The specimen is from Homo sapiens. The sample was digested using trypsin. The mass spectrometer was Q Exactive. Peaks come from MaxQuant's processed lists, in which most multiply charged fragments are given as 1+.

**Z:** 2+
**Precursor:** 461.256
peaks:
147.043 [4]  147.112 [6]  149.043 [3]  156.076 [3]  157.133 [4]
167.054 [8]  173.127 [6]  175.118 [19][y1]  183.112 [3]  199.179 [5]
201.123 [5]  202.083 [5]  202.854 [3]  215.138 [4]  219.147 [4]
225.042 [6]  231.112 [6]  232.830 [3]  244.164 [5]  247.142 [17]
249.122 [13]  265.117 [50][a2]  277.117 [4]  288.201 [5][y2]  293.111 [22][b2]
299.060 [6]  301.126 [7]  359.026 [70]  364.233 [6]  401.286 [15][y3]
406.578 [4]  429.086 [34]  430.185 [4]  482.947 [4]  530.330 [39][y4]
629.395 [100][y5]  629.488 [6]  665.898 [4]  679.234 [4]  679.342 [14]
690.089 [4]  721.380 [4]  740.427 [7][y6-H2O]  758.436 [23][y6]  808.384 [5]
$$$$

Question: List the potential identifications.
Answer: {"YEVELLR": "99%"}

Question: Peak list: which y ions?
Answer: y1, y2, y3, y4, y5 and y6.

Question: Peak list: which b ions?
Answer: b2.

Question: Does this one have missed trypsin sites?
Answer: Count: 0.